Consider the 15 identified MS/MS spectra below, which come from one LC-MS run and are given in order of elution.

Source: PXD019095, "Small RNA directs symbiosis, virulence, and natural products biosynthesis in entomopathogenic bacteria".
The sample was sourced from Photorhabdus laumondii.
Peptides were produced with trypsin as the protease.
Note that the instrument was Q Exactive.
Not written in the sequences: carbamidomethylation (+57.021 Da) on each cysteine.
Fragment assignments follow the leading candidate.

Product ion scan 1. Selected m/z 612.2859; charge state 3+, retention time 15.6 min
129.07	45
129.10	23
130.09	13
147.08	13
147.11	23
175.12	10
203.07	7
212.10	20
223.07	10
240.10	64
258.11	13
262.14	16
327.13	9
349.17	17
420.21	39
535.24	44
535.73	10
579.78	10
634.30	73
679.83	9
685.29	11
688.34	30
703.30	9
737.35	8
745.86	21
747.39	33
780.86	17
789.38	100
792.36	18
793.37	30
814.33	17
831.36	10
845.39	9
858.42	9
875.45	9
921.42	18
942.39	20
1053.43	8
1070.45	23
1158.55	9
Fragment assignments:
789.38 y14++
634.30 y6
240.10 b2-H2O
535.24 y5
420.21 y4
747.39 y7
688.34 y12++
1070.45 b9-H2O
129.10 y1-H2O
147.11 y1
745.86 y13++
942.39 b8-H2O
780.86 y14-NH3++
814.33 b7-H2O
349.17 y3
262.14 y2
258.11 b2
130.09 y1-NH3
685.29 b6-H2O
535.73 b9-H2O++
875.45 y8
679.83 y12-NH3++
327.13 b3-H2O
858.42 y8-NH3
703.30 b6
737.35 y13-NH3++
203.07 internal-SD
Peptide matches:
1. EQSDSREQQIVDASDK (confidence 0.99)

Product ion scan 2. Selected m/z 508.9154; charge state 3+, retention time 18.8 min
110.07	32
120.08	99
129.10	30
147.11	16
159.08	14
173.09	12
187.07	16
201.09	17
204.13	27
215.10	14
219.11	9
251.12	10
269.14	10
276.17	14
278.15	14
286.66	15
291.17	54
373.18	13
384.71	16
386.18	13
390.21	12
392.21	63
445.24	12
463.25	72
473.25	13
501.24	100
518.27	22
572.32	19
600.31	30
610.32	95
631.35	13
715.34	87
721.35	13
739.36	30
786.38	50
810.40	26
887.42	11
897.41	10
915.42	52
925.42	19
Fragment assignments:
501.24 b4
120.08 immonium F
610.32 y6
715.34 b6
463.25 y5
392.21 y4
291.17 y3
915.42 b8
786.38 b7
600.31 b5
739.36 y7
129.10 y1-H2O
204.13 y2
810.40 y8
572.32 a5
925.42 y9
201.09 internal-AE
147.11 y1
187.07 internal-DA
159.08 internal-DA-CO
215.10 internal-VD
473.25 a4
373.18 b3
721.35 y7-H2O
445.24 y5-H2O
173.09 internal-AT
887.42 a8
897.41 b8-H2O
251.12 b4++
219.11 internal-FA
Peptide matches:
1. SREQVDAEFATSGK (confidence 0.99)

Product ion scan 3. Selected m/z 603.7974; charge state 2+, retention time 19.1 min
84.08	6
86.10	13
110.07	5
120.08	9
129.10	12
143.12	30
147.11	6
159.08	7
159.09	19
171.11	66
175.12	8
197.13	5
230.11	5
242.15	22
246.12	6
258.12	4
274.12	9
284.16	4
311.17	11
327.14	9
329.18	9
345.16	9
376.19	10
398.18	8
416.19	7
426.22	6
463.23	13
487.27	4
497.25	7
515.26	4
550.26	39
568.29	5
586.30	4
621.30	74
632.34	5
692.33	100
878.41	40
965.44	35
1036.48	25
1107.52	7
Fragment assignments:
692.33 y8
621.30 y7
171.11 b2
878.41 y9
550.26 y6
965.44 y10
143.12 a2
1036.48 y11
242.15 b3
159.09 immonium W
463.23 y5
311.17 b4-H2O
376.19 y4
329.18 b4
274.12 internal-SW
327.14 internal-ASW-H2O
345.16 internal-ASW
175.12 y1
1107.52 y12
416.19 internal-AASW
159.08 internal-AS
497.25 b5-H2O
246.12 internal-SW-CO
568.29 b6-H2O
230.11 internal-AAS
586.30 b6
258.12 internal-WA
487.27 a5
515.26 b5
Peptide matches:
1. VAASWAASSGSGR (confidence 0.99)

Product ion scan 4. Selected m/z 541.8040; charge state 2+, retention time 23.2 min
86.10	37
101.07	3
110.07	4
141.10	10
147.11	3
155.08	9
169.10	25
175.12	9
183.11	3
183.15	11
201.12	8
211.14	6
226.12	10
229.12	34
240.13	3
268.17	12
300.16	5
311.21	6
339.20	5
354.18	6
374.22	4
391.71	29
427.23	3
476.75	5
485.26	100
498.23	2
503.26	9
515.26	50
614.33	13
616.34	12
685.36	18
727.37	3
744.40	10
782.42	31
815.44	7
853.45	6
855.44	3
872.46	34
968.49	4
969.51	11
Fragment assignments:
485.26 y9++
86.10 immonium L/I
872.46 y8
268.17 b3
616.34 y5
969.51 y9
183.15 a2
744.40 y6
226.12 internal-PGA
503.26 y4
175.12 y1
155.08 internal-PG
815.44 y7
311.21 a4
211.14 b2
354.18 internal-PGAQ
339.20 b4
476.75 y9-NH3++
374.22 y3
101.07 immonium Q
727.37 y6-NH3
855.44 y8-NH3
Peptide matches:
1. LPGAQLEQAR (confidence 0.99)
Apparently also in the isolation window: LDAPAVPNER (2+, m/z 541.29): b2 229.12, b3 300.16, y4 515.26, y5 614.33, y6 685.36, y7 782.42, y8 853.45, y9 968.49

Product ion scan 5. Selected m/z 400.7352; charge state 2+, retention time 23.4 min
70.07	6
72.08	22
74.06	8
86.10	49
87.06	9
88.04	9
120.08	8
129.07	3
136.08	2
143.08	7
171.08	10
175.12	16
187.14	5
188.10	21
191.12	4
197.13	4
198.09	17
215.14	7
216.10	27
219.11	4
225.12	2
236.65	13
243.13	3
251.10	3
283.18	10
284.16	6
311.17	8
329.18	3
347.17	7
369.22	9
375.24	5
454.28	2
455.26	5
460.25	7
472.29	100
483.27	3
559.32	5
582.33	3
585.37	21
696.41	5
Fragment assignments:
472.29 y4
86.10 immonium L/I
216.10 b2
188.10 a2
585.37 y5
198.09 b2-H2O
175.12 y1
236.65 y4++
87.06 a1
311.17 b3-H2O
74.06 immonium T
215.14 internal-TL
70.07 immonium P
375.24 y3
455.26 y4-NH3
187.14 internal-TL-CO
197.13 internal-TL-H2O
329.18 b3
454.28 y4-H2O
Peptide matches:
1. NTLPSIR (confidence 0.99)

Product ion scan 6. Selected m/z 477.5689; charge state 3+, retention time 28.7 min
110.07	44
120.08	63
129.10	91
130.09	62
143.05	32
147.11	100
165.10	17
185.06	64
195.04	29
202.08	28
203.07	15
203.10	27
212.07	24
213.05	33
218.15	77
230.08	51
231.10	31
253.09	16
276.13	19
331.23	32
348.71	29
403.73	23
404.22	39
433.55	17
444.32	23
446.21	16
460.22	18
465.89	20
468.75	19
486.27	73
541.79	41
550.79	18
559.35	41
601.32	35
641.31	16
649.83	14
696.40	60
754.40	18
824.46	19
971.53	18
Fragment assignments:
147.11 y1
129.10 y1-H2O
218.15 y2
486.27 y8++
120.08 immonium F
130.09 y1-NH3
696.40 y6
230.08 b2
110.07 immonium H
559.35 y5
541.79 y9-H2O++
404.22 y7-NH3++
601.32 y10++
213.05 b2-NH3
331.23 y3
231.10 internal-TE
348.71 y6++
202.08 a2
203.10 internal-TE-CO
212.07 b2-H2O
403.73 y7-H2O++
444.32 y4
276.13 internal-FQ
824.46 y7
971.53 y8
550.79 y9++
253.09 internal-HD
649.83 y11-NH3++
Peptide matches:
1. DNTEFQHDILAK (confidence 0.99)

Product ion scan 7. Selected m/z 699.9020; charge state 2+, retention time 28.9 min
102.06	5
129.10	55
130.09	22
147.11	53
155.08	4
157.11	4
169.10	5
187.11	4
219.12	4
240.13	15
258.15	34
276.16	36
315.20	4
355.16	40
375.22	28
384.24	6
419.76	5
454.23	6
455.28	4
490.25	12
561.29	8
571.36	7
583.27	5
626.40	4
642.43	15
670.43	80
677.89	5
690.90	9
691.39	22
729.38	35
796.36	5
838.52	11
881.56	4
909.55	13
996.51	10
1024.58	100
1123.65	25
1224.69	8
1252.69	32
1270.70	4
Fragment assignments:
1024.58 b10
670.43 b6
129.10 y1-H2O
147.11 y1
355.16 internal-PAAD
276.16 y2
729.38 y7
258.15 y2-H2O
1252.69 b12
375.22 y3
1123.65 b11
130.09 y1-NH3
691.39 p-NH3++
642.43 a6
240.13 internal-PAA
909.55 b9
490.25 y4
838.52 b8
690.90 p-H2O++
1224.69 y12-H2O
561.29 y5
571.36 b5
384.24 b7++
454.23 internal-PAADV
583.27 internal-PAADVE
169.10 internal-PA
102.06 immonium E
419.76 b8++
881.56 a9
455.28 b9++
Peptide matches:
1. RVTITVPAADVEK (confidence 0.99)

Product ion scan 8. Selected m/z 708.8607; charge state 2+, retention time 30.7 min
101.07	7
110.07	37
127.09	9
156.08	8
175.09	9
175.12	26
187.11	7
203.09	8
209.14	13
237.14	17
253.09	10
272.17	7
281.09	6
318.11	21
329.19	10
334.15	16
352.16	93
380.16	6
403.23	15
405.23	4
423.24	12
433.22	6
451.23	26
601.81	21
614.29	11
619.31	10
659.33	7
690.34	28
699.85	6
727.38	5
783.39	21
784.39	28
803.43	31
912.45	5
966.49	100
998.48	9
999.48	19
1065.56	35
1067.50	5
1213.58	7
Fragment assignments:
966.49 y8
352.16 b3
110.07 immonium H
1065.56 y9
803.43 y7
690.34 y6
175.12 y1
451.23 b4
601.81 y10++
237.14 internal-HV
334.15 b3-H2O
403.23 y3
209.14 internal-HV-CO
423.24 a4
614.29 b5
619.31 y5
253.09 internal-DH
187.11 a2
659.33 y11++
699.85 p-H2O++
433.22 b4-H2O
727.38 b6
Peptide matches:
1. VDHVYLATDLDR (confidence 0.99)

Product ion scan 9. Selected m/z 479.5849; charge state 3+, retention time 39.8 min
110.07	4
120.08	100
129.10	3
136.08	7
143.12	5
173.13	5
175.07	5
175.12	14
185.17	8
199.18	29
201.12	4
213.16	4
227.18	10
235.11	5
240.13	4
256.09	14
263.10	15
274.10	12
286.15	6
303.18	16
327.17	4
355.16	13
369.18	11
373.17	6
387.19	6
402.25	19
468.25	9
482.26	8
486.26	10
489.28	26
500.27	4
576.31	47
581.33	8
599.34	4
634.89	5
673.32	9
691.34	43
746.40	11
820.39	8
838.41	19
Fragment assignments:
120.08 immonium F
576.31 y5
691.34 y6
199.18 a2
489.28 y4
402.25 y3
838.41 y7
303.18 y2
263.10 internal-FD
175.12 y1
256.09 internal-DGT-H2O
274.10 internal-DGT
746.40 b7
227.18 b2
673.32 y6-H2O
820.39 y7-H2O
482.26 b5-H2O
581.33 b6-H2O
286.15 y2-NH3
387.19 internal-IDGT
373.17 internal-DGTV
175.07 internal-SS
235.11 internal-FD-CO
173.13 internal-TV-CO
500.27 b5
599.34 b6
201.12 internal-TV
Peptide matches:
1. LIDGTVFDSSVQR (confidence 0.99)

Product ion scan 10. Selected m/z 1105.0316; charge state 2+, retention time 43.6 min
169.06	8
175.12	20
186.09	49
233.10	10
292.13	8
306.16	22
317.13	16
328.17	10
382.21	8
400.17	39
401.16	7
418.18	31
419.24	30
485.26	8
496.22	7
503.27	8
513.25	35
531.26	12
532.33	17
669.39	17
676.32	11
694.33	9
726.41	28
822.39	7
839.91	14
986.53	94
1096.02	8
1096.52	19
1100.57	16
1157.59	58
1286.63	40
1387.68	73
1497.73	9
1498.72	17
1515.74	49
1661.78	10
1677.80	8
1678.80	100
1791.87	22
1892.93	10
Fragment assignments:
1678.80 y14
986.53 y8
1387.68 y12
1157.59 y10
1515.74 y13
186.09 b2
1286.63 y11
400.17 b4-H2O
513.25 b5-H2O
418.18 b4
419.24 y3
726.41 y6
1791.87 y15
306.16 y2
175.12 y1
1096.52 p-NH3++
532.33 y4
1498.72 y13-NH3
669.39 y5
317.13 b3
1100.57 y9
839.91 y14++
531.26 b5
676.32 b6-H2O
1661.78 y14-NH3
1892.93 y16
233.10 internal-MT
694.33 b6
1497.73 y13-H2O
503.27 a5
1096.02 p-H2O++
169.06 b2-NH3
292.13 internal-YQ
822.39 b7
Peptide matches:
1. GQMTIYQTEGNPYGHIIMR (confidence 0.99)

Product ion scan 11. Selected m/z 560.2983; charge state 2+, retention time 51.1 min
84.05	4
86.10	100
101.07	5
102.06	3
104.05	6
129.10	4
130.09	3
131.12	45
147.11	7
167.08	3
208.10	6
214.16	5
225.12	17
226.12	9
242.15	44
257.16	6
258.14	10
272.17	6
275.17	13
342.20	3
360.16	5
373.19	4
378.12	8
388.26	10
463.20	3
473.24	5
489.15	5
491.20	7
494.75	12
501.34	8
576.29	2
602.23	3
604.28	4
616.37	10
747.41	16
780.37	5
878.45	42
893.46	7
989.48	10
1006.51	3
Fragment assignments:
86.10 immonium L/I
242.15 b2
878.45 y7
225.12 b2-NH3
747.41 y6
275.17 y2
494.75 y8-H2O++
388.26 y3
616.37 y5
989.48 y8-NH3
258.14 y2-NH3
501.34 y4
378.12 internal-MMD
491.20 internal-MMDL
147.11 y1
104.05 immonium M
257.16 y2-H2O
101.07 immonium Q
360.16 internal-MDL
473.24 internal-MDLL
214.16 a2
129.10 y1-H2O
373.19 b3
84.05 immonium Q-NH3
602.23 b5-NH3
1006.51 y8
130.09 y1-NH3
342.20 internal-DLL
Peptide matches:
1. LQMMDLLQK (confidence 0.99)

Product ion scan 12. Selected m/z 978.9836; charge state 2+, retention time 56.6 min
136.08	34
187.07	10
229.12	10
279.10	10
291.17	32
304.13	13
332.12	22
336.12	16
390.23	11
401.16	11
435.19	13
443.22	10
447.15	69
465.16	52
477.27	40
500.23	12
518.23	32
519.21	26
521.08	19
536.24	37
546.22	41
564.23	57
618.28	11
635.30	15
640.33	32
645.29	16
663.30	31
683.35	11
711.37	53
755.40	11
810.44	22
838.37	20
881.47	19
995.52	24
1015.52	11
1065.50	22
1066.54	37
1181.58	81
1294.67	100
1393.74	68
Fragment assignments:
1294.67 y13
1181.58 y12
447.15 b4-H2O
1393.74 y14
564.23 b5
711.37 y7
465.16 b4
546.22 b5-H2O
477.27 y5
536.24 a5
136.08 immonium Y
640.33 y6
291.17 y3
663.30 b6
995.52 y10
810.44 y8
332.12 b3-H2O
881.47 y9
645.29 b6-H2O
336.12 internal-GYD
635.30 a6
435.19 internal-GYDV
390.23 y4
279.10 internal-YD
187.07 b2
229.12 internal-ID
Peptide matches:
1. EGYDVVIDANAVAYSVSGK (confidence 0.99)

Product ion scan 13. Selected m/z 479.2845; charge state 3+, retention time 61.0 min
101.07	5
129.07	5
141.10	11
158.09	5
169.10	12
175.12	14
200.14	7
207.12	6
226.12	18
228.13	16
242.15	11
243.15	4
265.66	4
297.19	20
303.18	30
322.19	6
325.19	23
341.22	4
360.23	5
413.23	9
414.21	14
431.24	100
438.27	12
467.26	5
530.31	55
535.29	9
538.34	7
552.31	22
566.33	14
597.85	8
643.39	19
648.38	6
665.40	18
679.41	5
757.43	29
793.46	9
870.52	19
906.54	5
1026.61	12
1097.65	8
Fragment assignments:
431.24 y4
530.31 y5
303.18 y3
757.43 y7
325.19 internal-PAGV
552.31 internal-PAGVLN
643.39 y6
870.52 y8
226.12 internal-PAG
228.13 internal-LN
175.12 y1
566.33 b7
414.21 y4-NH3
1026.61 y10
169.10 internal-PA
438.27 internal-PAGVL
242.15 b3
141.10 internal-PA-CO
413.23 y4-H2O
793.46 b9
1097.65 y11
597.85 y12++
538.34 a7
200.14 internal-LN-CO
101.07 a2
906.54 b10
679.41 b8
158.09 y1-NH3
467.26 b6
129.07 b2
341.22 internal-LNL
265.66 y5++
Peptide matches:
1. AGLPAGVLNLVQGAR (confidence 0.99)

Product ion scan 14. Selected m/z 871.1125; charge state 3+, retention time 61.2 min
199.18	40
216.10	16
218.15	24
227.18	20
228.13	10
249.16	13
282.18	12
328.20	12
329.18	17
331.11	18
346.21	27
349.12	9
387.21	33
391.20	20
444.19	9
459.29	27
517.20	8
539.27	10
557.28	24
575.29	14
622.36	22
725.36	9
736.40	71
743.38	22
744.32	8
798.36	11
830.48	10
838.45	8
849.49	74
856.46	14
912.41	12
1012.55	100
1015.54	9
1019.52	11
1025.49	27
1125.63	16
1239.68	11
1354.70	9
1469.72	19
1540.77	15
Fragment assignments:
1012.55 y8
849.49 y7
736.40 y6
199.18 a2
387.21 b3
459.29 y4
346.21 y3
557.28 b5-H2O
218.15 y2
743.38 b7
622.36 y5
227.18 b2
391.20 internal-NLY
1469.72 y12
331.11 internal-CST-H2O
329.18 y3-NH3
216.10 internal-SQ
1125.63 y9
1540.77 y13
856.46 b8
575.29 b5
328.20 y3-H2O
282.18 internal-PAL
1239.68 y10
228.13 internal-NL
1354.70 y11
349.12 internal-CST
725.36 b7-H2O
838.45 b8-H2O
Peptide matches:
1. LICSTPALSQADDNLYINYLQAK (confidence 0.99)

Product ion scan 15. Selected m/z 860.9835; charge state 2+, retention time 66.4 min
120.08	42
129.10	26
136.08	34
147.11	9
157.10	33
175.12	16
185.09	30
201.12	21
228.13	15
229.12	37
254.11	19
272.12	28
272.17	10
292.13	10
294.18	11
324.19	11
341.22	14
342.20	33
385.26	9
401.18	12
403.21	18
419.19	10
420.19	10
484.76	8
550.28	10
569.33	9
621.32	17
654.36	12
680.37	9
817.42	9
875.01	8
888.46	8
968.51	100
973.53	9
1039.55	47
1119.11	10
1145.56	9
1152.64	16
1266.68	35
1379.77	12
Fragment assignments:
968.51 y8
1039.55 y9
120.08 immonium F
229.12 b2
1266.68 y11
342.20 b3
201.12 a2
403.21 y3
621.32 y5
175.12 y1
1152.64 y10
228.13 internal-LN
341.22 internal-LLN
1379.77 y12
324.19 b3-H2O
550.28 y4
569.33 b5
484.76 y8++
Peptide matches:
1. EVLLNLAPHIAFPMR (confidence 0.99)